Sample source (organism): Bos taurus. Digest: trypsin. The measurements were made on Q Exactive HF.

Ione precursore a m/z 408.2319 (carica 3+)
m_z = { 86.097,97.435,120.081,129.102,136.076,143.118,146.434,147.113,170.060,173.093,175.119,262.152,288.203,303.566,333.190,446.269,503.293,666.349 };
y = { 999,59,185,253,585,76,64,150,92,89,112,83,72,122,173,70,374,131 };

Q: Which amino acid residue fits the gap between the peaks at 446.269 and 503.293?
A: Observed 57.024, residue mass 57.021, matched to glycine (G).

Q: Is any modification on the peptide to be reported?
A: No, there is none to report.

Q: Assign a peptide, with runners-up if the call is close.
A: {"ATGTLLYGLASR": "99%"}

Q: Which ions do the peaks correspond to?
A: 175.119 = y1, 262.152 = y2, 333.190 = y3, 446.269 = y4, 503.293 = y5, 666.349 = y6, 173.093 = b2, 86.097 = immonium L/I, 136.076 = immonium Y

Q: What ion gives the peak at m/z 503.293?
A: The signal at m/z 503.293 corresponds to y5, namely the last 5 residues (GLASR), charge 1+.

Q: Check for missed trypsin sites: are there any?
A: Missed sites: 0.

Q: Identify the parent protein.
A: Glutamine--tRNA ligase (QARS1, Q3MHH4), residues 51 to 62.